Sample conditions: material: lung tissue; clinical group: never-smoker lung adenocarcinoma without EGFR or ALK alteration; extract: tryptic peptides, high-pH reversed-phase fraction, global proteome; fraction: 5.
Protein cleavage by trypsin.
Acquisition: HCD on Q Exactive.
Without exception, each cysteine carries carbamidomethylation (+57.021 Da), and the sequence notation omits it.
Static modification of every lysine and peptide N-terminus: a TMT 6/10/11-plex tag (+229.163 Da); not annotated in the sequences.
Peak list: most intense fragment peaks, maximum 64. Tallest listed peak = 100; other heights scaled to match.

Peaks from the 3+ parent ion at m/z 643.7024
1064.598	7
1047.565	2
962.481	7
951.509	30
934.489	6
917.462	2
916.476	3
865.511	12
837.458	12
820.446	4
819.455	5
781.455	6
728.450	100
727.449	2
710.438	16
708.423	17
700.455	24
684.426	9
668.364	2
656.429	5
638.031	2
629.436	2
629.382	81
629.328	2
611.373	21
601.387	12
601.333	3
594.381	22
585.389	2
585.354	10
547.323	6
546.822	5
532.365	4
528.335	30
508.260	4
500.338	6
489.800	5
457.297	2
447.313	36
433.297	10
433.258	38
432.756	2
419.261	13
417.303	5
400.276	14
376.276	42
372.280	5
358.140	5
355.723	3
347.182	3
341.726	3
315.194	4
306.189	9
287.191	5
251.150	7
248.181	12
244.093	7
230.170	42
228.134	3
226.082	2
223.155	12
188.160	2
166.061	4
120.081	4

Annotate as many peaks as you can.
376.276: y1, 447.313: y2, 594.381: y3, 708.423: y4, 837.458: y5, 951.509: y6, 1064.598: y7, 601.333: y8^2+, 287.191: b1, 400.276: b2, 528.335: b3, 629.382: b4, 728.450: b5, 865.511: b6, 433.258: b6^2+, 489.800: b7^2+, 546.822: b8^2+, 668.364: b10^2+, 819.455: y5-18, 820.446: y5-17, 934.489: y6-17, 1047.565: y7-17, 611.373: b4-18, 710.438: b5-18, 372.280: a2, 500.338: a3, 601.387: a4, 700.455: a5, 638.031: precursor-17^3+, 223.155: int. HI-28, 226.082: int. NE-18, 228.134: int. IN, 244.093: int. NE, 251.150: int. HI, 120.081: Imm-F, 230.170: cleaved tag, 547.323: b8^2+ isotope

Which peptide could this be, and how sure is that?
GLQTVHINENFAK - 0.99